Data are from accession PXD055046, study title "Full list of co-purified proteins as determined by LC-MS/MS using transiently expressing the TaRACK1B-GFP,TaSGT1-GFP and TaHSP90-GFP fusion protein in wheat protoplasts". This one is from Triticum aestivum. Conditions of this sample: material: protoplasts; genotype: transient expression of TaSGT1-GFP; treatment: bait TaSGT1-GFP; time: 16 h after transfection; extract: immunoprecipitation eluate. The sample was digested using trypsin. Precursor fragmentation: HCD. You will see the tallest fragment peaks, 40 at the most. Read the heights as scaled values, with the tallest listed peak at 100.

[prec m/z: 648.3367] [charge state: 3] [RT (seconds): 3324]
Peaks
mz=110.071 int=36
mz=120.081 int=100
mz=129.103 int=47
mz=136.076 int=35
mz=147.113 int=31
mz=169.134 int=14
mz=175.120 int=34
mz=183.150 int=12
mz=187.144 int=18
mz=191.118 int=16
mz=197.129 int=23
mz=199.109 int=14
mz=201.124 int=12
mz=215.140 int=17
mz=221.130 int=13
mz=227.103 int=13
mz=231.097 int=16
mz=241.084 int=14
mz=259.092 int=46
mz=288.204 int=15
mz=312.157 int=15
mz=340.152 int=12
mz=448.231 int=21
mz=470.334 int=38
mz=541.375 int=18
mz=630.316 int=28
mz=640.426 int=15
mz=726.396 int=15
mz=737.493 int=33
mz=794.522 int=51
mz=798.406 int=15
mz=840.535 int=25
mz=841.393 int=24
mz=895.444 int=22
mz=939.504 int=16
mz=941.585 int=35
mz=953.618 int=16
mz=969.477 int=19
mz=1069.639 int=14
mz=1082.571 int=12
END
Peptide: AFPVSAFQLSPPAPEGEAK [60%]
Peaks accounted for: 120.081 [imm F] | 129.103 [y1-H2O] | 147.113 [y1] | 191.118 [a2] | 201.124 [y2-NH3] | 448.231 [y9²⁺] | 630.316 [y6] | 798.406 [y8] | 895.444 [y9]